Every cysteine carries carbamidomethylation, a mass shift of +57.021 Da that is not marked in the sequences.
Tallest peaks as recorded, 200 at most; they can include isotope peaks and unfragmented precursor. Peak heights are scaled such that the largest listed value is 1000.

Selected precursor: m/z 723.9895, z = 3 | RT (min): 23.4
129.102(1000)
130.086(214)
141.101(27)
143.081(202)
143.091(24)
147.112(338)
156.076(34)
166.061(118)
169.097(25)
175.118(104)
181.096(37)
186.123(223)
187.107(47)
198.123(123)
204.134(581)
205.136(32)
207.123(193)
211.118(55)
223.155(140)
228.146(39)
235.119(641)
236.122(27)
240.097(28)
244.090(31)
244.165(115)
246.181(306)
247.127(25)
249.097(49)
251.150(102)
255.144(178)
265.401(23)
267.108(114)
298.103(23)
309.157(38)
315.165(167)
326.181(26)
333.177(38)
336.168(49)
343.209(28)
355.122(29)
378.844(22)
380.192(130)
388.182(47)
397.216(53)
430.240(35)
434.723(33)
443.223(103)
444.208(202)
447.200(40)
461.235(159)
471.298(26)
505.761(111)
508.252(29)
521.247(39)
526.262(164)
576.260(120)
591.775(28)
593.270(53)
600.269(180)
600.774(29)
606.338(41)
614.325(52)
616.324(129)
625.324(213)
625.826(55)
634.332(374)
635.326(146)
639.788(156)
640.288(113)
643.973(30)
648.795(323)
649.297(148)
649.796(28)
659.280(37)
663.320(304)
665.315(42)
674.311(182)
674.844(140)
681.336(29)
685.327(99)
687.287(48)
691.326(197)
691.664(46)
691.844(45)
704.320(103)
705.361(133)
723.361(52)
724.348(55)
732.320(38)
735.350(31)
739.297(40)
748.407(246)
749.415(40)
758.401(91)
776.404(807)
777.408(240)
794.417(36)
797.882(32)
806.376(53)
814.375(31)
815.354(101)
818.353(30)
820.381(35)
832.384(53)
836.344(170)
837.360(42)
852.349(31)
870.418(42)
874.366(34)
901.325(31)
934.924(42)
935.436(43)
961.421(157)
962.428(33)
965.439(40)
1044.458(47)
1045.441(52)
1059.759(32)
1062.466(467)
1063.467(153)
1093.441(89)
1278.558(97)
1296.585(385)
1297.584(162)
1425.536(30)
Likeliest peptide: AAGS(+79.97)KEHIPHTEQQDQEGK
Match confidence: 99%
Runners-up: none in contention
Mods: phosphorylation on S4
Calculated monoisotopic mass: 2168.9488 Da
Backbone bonds with an ion: 12 of 18
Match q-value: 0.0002
Measured neutral mass: 2168.947 Da
Order not shown by the fragments: G3-I8
Peak annotations:
- 147.112: y1
- 204.134: y2
- 333.177: y3
- 461.235: y4
- 576.260: y5
- 704.320: y6
- 832.384: y7
- 961.421: y8
- 1062.466: y9
- 600.269: y10²⁺
- 1296.585: y11
- 648.795: y11²⁺
- 143.081: b2
- 129.102: y1-H2O
- 130.086: y1-NH3
- 186.123: y2-H2O
- 187.107: y2-NH3
- 315.165: y3-H2O
- 443.223: y4-H2O
- 444.208: y4-NH3
- 687.287: y6-NH3
- 814.375: y7-H2O
- 815.354: y7-NH3
- 1044.458: y9-H2O
- 1045.441: y9-NH3
- 1278.558: y11-H2O
- 639.788: y11-H2O²⁺
- 397.216: b5-H3PO4
- 526.262: b6-H3PO4
- 663.320: b7-H3PO4
- 776.404: b8-H3PO4
- 505.761: b10-H3PO4²⁺
- 806.376: b15-H3PO4²⁺
- 870.418: b16-H3PO4²⁺
- 934.924: b17-H3PO4²⁺
- 691.326: precursor-H3PO4³⁺
- 207.123: int PH-CO
- 223.155: int HI-CO
- 235.119: int PH
- 249.097: int EH-H2O
- 251.150: int HI
- 267.108: int EH
- 336.168: int PHT
- 380.192: int EHI
- 593.270: int PHTEQ
- 205.136: y2+i
- 236.122: int PH+i
- 600.774: y10²⁺+i
- 640.288: y11-H2O²⁺+i
- 649.297: y11²⁺+i
- 649.796: y11²⁺+2i
- 691.664: precursor-H3PO4³⁺+i
- 777.408: b8-H3PO4+i
- 962.428: y8+i
- 1063.467: y9+i
- 1297.584: y11+i

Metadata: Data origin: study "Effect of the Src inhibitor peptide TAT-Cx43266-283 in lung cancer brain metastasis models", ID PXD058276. Origin (species): Mus musculus. The study tests whether the Src inhibitor peptide TAT-Cx43266-283 acts against lung cancer brain metastasis, using cancer stem cells from the murine LLC lung cancer line in vitro and as intracranial implants in immunocompetent mice. Phosphoproteomics of cells or brain tumour tissue was used to find signalling pathways changed by the peptide. The proteins had been digested by trypsin. Instrument for these spectra: Q Exactive.